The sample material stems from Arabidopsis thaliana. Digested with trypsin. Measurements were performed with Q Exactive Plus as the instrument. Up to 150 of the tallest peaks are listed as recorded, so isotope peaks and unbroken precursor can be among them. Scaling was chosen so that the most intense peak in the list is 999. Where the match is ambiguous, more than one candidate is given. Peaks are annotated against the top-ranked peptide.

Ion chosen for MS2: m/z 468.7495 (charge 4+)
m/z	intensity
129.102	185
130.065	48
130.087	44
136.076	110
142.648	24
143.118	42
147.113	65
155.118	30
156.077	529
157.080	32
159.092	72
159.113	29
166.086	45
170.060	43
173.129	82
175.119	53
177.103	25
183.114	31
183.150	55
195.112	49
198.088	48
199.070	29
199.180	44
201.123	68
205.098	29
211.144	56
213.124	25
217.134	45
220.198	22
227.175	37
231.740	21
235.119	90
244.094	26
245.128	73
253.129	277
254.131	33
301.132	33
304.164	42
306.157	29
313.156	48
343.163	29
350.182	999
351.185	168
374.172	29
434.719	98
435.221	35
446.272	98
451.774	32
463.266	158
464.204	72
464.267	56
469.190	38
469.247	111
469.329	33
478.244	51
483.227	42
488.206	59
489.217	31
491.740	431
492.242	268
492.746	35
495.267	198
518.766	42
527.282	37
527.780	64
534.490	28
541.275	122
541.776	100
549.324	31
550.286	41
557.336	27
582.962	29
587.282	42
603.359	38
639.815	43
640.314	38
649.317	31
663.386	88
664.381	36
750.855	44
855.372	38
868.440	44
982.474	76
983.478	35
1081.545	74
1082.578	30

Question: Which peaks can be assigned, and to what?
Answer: 156.077 y1, 253.129 y2, 350.182 y3, 463.266 y4, 663.386 y6, 495.267 b5, 434.719 b8++, 982.474 b9, 491.740 b9++, 1081.545 b10, 541.275 b10++, 235.119 y2-H2O, 183.114 b2-NH3, 478.244 b5-NH3, 483.227 b9-NH3++, 639.815 b12-H2O++, 173.129 SL-CO internal, 183.150 LP-CO internal, 195.112 PP internal, 199.180 LL-CO internal, 201.123 SL internal, 211.144 LP internal, 217.134 PF-CO internal, 227.175 LL internal, 244.094 EN internal, 245.128 PF internal, 306.157 AHP internal, 343.163 ENV internal, 374.172 PFE internal, 587.282 PFENV internal, 157.080 y1 M+1, 254.131 y2 M+1, 351.185 y3 M+1, 435.221 b8++ M+1, 464.267 y4 M+1, 492.242 b9++ M+1, 492.746 b9++ M+2, 541.776 b10++ M+1, 640.314 b12-H2O++ M+1, 983.478 b9 M+1

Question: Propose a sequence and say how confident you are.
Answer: KASAHPFENVQSLLPPH
Match probability: 0.99

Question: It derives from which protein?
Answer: Clustered mitochondria protein (FMT, F4J5S1), residues 359 to 375 (not unique: other genes encoding it, 5).

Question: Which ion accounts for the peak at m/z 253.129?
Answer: The m/z 253.129 peak is y2, meaning the last 2 residues (PH), charge 1+.

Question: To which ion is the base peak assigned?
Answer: m/z 350.182, ion y3, the last 3 residues (PPH), charge 1+.

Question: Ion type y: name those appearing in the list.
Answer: y1, y2, y3, y4 and y6.